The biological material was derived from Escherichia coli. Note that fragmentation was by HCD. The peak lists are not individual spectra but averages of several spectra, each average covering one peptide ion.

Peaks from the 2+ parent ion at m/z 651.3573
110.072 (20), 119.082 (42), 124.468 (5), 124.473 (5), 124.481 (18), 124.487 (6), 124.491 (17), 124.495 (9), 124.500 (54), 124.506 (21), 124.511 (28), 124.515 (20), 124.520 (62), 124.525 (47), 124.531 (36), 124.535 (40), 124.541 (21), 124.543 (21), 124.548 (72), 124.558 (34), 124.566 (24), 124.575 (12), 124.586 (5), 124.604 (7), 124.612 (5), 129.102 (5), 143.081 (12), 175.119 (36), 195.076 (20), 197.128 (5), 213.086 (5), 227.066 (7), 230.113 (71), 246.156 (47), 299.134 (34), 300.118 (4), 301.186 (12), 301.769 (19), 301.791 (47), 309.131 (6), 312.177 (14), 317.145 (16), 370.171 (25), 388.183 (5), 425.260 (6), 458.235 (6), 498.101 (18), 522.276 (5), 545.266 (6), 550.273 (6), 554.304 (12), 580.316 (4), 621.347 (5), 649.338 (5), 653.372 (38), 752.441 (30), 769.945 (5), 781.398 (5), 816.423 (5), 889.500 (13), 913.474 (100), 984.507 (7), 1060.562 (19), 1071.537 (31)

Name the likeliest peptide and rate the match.
1. AAVGNHVVELHR (0.99)

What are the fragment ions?
175.119  y1
312.177  y2
425.260  y3
554.304  y4
653.372  y5
752.441  y6
889.500  y7
1060.562  y9
580.316  y10²⁺
143.081  b2
550.273  b6
649.338  b7
522.276  y9-NH3²⁺
621.347  a7
110.072  imm(H)

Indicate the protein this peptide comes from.
Ribosomal small subunit pseudouridine synthase A (rsuA, P0AA43), residues 191 to 202.

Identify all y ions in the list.
y1, y2, y3, y4, y5, y6, y7, y9 and y10.

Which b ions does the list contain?
b2, b6 and b7.